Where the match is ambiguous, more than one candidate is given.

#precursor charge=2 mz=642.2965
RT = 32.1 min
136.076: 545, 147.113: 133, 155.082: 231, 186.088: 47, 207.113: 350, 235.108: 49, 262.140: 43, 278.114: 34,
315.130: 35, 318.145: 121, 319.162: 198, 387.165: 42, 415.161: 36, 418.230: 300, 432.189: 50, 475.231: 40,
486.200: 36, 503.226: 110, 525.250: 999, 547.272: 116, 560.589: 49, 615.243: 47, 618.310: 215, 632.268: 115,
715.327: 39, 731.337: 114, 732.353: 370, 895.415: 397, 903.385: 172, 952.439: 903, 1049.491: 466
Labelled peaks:
147.113	y1 +K
262.140	y2 +D
319.162	y3 +G
418.230	y4 +V
547.272	y5 +E
618.310	y6 +A
732.353	y7 +N
895.415	y8 +Y
952.439	y9 +G
1049.491	y10 +P
525.250	y10²⁺
235.108	b2 +YA
715.327	y7-NH3
207.113	a2
155.082	PG internal
186.088	NA internal
278.114	YN internal
315.130	NAE internal
318.145	PGY internal
432.189	PGYN internal
503.226	PGYNA internal
632.268	PGYNAE internal
136.076	imm Y
Sequences that fit: {"YAPGYNAEVGDK": 0.99}
Modifications: none
Calculated mass: 1282.5830 Da
Bonds covered: 10 of 11
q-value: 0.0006
Protein: NADH dehydrogenase [ubiquinone] 1 alpha subcomplex subunit 10, mitochondrial (Ndufa10, Q99LC3)
Protein positions: 339-350
Organism: Mus musculus
Measured neutral mass: 1282.578 Da
Order taken from the database: Y1-A2

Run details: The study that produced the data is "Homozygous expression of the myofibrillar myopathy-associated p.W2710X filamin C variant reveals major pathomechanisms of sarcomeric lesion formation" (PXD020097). The sample derives from Mus musculus. The digest was prepared with trypsin. Acquisition was done on Q Exactive.